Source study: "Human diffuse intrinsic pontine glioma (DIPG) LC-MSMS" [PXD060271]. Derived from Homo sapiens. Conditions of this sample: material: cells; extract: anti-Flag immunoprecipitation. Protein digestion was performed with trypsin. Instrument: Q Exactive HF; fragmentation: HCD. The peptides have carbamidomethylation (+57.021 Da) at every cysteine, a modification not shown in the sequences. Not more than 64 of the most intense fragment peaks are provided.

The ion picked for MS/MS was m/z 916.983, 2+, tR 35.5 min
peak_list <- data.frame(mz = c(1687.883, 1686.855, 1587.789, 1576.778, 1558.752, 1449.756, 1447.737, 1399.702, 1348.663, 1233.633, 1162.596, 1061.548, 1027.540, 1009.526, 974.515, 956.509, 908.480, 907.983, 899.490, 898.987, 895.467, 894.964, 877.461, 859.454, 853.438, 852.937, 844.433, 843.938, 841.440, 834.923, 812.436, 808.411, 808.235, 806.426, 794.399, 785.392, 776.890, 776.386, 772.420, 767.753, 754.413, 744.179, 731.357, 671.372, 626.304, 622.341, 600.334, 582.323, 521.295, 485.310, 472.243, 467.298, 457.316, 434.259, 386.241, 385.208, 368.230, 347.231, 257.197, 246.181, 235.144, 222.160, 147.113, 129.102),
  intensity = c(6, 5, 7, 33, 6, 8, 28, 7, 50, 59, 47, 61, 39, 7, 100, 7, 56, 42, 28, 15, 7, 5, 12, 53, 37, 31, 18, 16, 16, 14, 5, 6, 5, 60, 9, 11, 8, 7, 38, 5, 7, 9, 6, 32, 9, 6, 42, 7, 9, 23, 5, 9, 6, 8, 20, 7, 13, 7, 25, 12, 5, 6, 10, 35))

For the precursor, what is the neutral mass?
The calculation (m/z − 1.00728) × 2 returns 1831.951 Da.

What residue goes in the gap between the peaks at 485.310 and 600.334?
The residue mass of aspartate (D) is 115.027, which matches the gap of 115.024.

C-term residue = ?
Lysine, i.e. K.

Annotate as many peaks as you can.
y1+ (147.11), y2+ (246.18), y3+ (347.23), y4+ (434.26), y5+ (521.30), y6+ (622.34), y8+ (806.43), y9+ (877.46), y10+ (974.52), y11+ (1061.55), y12+ (1162.60), y13+ (1233.63), y14+ (1348.66), y15+ (1447.74), y16+ (1576.78), y17++ (852.94), b2+ (257.20), b3+ (386.24), b4+ (485.31), b5+ (600.33), b6+ (671.37), b7+ (772.42), b8+ (859.45), b9+ (956.51), b10+ (1027.54), b14+ (1399.70), b16+ (1587.79), b16++ (794.40), b17+ (1686.86), b17++ (843.94), y1-H2O+ (129.10), y16-H2O+ (1558.75), y17-NH3++ (844.43), b3-H2O+ (368.23), b4-H2O+ (467.30), b5-H2O+ (582.32), b7-H2O+ (754.41), b8-H2O+ (841.44), b10-H2O+ (1009.53), b16-H2O++ (785.39), b17-H2O++ (834.92), a4+ (457.32), precursor-H2O++ (907.98), precursor-NH3++ (908.48), internal-KEVD (472.24), y17++ 13C (853.44)

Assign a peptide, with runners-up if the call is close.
{"KKEVDATSPAPSTSSTVK": "99%"}

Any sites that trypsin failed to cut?
The missed-cleavage count is 2, with no cut after K1 and K2.

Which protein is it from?
Gamma-interferon-inducible protein 16 (IFI16, Q16666), residues 99 to 116.